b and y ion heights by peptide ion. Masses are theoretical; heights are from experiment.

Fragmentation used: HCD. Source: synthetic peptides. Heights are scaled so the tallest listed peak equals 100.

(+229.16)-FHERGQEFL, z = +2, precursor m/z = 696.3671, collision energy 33
132.102	3	y1
279.170	11	y2
377.239	27	b1
400.224	13	b4++
428.735	12	b5++
492.764	10	b6++
508.251	4	y8++
514.298	12	b2
557.286	100	b7++
630.820	52	b8++
643.340	14	b3
749.394	15	y6
799.441	3	b4
878.437	9	y7
1015.496	26	y8
1113.564	3	b7

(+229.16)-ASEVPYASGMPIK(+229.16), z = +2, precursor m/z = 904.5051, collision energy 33
301.207	17	b1
376.276	42	y1
388.239	10	b2
489.360	2	y2
517.282	91	b3
586.413	81	y3
596.833	3	y9++
616.350	100	b4
646.368	1	y10++
713.403	4	b5
717.453	6	y4
774.474	11	y5
861.507	17	y6
876.466	11	b6
932.544	10	y7
947.504	9	b7
1034.536	5	b8
1091.557	8	b9
1095.607	4	y8
1192.660	55	y9
1222.598	13	b10
1291.728	5	y10
1319.650	1	b11
1432.734	2	b12
1507.803	3	y12

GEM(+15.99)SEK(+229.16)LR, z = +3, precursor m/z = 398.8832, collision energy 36
175.119	61	y1
187.071	29	b2
288.203	14	y2
323.234	39	y3++
334.107	2	b3
387.755	27	y4++
431.271	100	y5++
504.789	15	y6++

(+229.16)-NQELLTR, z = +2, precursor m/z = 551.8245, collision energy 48
175.119	100	y1
276.167	15	y2
344.213	30	b1
389.251	8	y3
472.272	35	b2
502.335	14	y4
601.314	66	b3
631.377	3	y5
714.398	21	b4
759.436	3	y6
827.482	3	b5

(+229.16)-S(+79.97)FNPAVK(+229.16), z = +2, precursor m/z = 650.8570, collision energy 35
322.221	7	y4++
376.276	70	y1
397.169	27	b1
475.344	25	y2
544.237	1	b2
546.381	10	y3
643.434	100	y4
658.280	31	b3
757.477	19	y5
826.370	5	b5
904.545	14	y6
925.438	5	b6

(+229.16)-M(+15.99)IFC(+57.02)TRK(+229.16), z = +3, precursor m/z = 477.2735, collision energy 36
266.692	12	y2++
317.216	26	y3++
376.276	100	y1
377.206	24	b1
397.231	9	y4++
470.765	29	y5++
490.290	38	b2
527.307	68	y6++
637.358	47	b3
793.455	3	y4
797.389	3	b4
940.524	6	y5

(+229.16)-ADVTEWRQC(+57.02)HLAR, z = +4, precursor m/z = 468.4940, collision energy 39
175.119	27	y1
246.156	17	y2
248.653	4	y4++
301.207	11	b1
359.240	22	y3
376.194	4	y8+++
416.234	100	b2
470.748	6	y7++
496.299	8	y4
515.303	26	b3
544.290	4	b7++
563.788	26	y8++
608.320	3	b8++
616.350	7	b4
628.309	16	y9++
656.330	4	y5
678.833	12	y10++
688.335	5	b9++
728.367	2	y11++
745.393	5	b5
784.388	6	y6
785.881	2	y12++

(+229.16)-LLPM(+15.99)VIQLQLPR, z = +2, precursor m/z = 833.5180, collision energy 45
175.119	10	y1
272.172	21	y2
343.254	100	b1
385.256	6	y3
456.338	42	b2
513.314	5	y4
553.391	2	b3
626.398	5	y5
700.427	6	b4
754.457	6	y6
799.495	4	b5
867.541	7	y7
912.579	1	b6
966.609	7	y8

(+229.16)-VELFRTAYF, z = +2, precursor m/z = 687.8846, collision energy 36
166.086	20	y1
329.150	43	y2
329.239	43	b1
437.771	41	b5++
458.281	73	b2
488.295	19	b6++
523.813	30	b7++
571.365	100	b3
605.345	40	b8++
657.336	15	y5
718.434	66	b4
804.404	18	y6
917.488	54	y7
1046.531	76	y8

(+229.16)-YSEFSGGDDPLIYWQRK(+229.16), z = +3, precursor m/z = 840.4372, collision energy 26
376.276	3	y1
393.234	6	b1
480.266	2	b2
505.293	2	y5++
561.835	1	y6++
609.308	5	b3
666.903	100	y8++
724.417	15	y9++
756.377	4	b4
781.930	2	y10++
843.409	2	b5
882.468	2	y13++
956.002	3	y14++
1009.578	2	y5
1064.039	3	y16++
1072.479	7	b8
1187.505	27	b9

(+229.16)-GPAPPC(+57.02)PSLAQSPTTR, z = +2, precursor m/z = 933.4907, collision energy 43
175.119	27	y1
276.167	8	y2
287.192	100	b1
377.214	2	y3
384.244	35	b2
455.282	95	b3
474.267	22	y4
552.334	6	b4
561.299	11	y5
609.301	1	y11++
689.358	6	y6
706.354	5	y13++
760.395	10	y7
809.418	12	b6
873.479	4	y8
960.511	4	y9
993.503	4	b8
1057.564	19	y10
1106.587	2	b9
1177.624	1	b10
1217.594	4	y11
1314.647	9	y12
1411.700	9	y13

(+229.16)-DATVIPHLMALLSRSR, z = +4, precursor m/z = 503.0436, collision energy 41
175.119	10	y1
262.151	5	y2
345.197	9	b1
366.230	3	y6++
395.229	19	y10+++
401.748	6	y7++
416.234	18	b2
427.580	2	y11+++
467.269	29	y8++
482.277	2	b7++
505.284	4	y4
517.282	100	b3
523.811	46	y9++
538.819	2	b8++
583.341	3	b14+++
592.340	29	y10++
616.350	77	b4
618.368	7	y5
640.866	33	y11++
697.408	2	y12++
729.434	23	b5
731.452	7	y6
802.489	8	y7
874.508	2	b14++
933.530	9	y8
1046.614	6	y9

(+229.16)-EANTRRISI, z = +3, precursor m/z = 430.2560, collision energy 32
132.102	2	y1
219.134	2	y2
322.714	1	y5++
359.213	3	b1
373.238	1	y6++
401.224	1	b5++
430.250	100	b2
465.778	3	y8++
479.275	1	b6++
488.319	1	y4
544.293	1	b3
579.333	1	b8++

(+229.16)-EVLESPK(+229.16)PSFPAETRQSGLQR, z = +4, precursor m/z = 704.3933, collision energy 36
175.119	31	y1
303.178	2	y2
359.213	19	b1
422.741	2	y7++
458.281	15	b2
473.265	100	y8++
560.315	8	y5
571.365	15	b3
621.379	58	b7++
644.360	1	y15+++
676.711	23	y16+++
688.374	13	y6
695.365	4	y12++
700.408	43	b4
705.722	26	y17+++
709.733	6	b15+++
713.421	12	b9++
738.881	3	y13++
748.736	6	y18+++
752.419	1	b16+++
786.431	12	y19+++
786.956	24	b10++
800.437	8	b18+++
819.453	12	y20+++
835.482	1	b11++
838.132	10	b19+++
844.475	3	y7
871.000	8	b12++
880.818	24	b20+++
935.522	31	b13++
945.522	2	y8
966.037	2	y15++
1014.563	6	y16++
1058.079	4	y17++
1122.600	3	y18++
1171.641	1	b17++
1179.142	3	y19++
1228.677	1	y20++
1241.751	2	b7
1242.655	5	y11